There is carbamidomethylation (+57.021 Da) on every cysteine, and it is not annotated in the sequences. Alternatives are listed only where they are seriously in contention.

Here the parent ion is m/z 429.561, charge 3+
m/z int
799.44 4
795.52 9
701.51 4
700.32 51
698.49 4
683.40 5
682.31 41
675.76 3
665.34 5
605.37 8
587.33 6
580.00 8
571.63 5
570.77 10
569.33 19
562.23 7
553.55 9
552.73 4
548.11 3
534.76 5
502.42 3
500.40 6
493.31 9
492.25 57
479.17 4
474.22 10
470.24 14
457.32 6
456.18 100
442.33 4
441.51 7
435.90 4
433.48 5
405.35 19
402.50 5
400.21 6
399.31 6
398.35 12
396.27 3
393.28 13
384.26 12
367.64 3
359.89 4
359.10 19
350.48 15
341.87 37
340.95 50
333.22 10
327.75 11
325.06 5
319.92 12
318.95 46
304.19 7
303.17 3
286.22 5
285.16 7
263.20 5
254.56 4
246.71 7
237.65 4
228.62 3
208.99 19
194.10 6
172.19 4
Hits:
- KGNVATE[-18.0106]ISTER - low
- KGNVAT[-18.0106]EISTER - low
Species: Homo sapiens
Matched peaks under the best match: 304.19 (y2); 359.10 (y6 2+); 398.35 (b8 2+); 405.35 (y3); 470.24 (b5); 474.22 (y4-H2O); 492.25 (y4); 493.31 (y4 M+1); 570.77 (y11-H2O 2+); 580.00 (y11 2+); 587.33 (y5-H2O); 605.37 (y5); 682.31 (b7); 683.40 (b7 M+1); 795.52 (b8)

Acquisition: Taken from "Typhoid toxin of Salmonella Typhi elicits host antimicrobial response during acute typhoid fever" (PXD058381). The sample comes from Homo sapiens. Conditions of this sample: material: blood plasma, immunodepleted of 14 abundant proteins. Cleavage enzyme: trypsin. Tandem mass spectra were obtained on LTQ Orbitrap Elite by means of CID fragmentation. Low-resolution MS/MS; allow 0.5 m/z on fragment masses.